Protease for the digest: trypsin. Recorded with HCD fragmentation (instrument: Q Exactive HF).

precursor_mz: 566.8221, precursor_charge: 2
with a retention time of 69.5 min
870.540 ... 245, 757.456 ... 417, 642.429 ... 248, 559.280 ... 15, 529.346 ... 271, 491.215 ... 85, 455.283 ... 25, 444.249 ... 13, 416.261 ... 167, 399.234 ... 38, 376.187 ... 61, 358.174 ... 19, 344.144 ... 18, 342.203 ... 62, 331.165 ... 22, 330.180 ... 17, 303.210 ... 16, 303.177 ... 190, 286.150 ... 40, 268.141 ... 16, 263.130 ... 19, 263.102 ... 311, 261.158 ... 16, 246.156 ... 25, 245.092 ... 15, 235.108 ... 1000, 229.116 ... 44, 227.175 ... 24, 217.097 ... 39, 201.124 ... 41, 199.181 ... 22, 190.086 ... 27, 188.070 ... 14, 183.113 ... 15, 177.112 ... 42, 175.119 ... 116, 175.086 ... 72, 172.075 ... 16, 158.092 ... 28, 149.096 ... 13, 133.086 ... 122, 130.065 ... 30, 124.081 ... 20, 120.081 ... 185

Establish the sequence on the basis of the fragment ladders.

The neutral mass is 1131.630 Da for the 2+ precursor at m/z 566.8221.

Reading the y ions from the C-terminus, with water plus a proton (19.018) as the start:
y1 175.119: +156.101 = R
y2 246.156: +71.037 = A
y3 303.177: +57.021 = G
y4 416.261: +113.084 = L/I
y5 529.346: +113.085 = L/I
y6 642.429: +113.083 = L/I
y7 757.456: +115.027 = D
y8 870.540: +113.084 = L/I
Mass difference, last y ion to MH+: 262.10 = a gap, perhaps D + F, or M + M

b ladder from the N-terminus, baseline proton = 1.007:
b2 263.102: +262.095 = a gap, perhaps D + F, or M + M
b3 376.187: +113.085 = L/I
b4 491.215: +115.028 = D

So far the sequence reads [262.095]LDLLLGAR, with masses in place of the unread parts. Any L could be I.

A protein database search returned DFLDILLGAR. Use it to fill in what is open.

262.095: DF, 262.095 by calculation
Whole peptide: calculated 1131.629 Da, measured 1131.630.

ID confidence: confident, 99%
What each peak is:
235.108,a2
757.456,y7
263.102,b2
529.346,y5
642.429,y6
870.540,y8
303.177,y3
120.081,Imm-F
416.261,y4
175.119,y1
491.215,b4
342.203,LDI internal
376.187,b3
229.116,LD internal
201.124,LD-CO internal
286.150,y3-NH3
399.234,y4-NH3
158.092,y1-NH3
246.156,y2
455.283,LDIL internal
227.175,IL internal
199.181,IL-CO internal
358.174,b3-H2O
261.158,FL internal
245.092,b2-H2O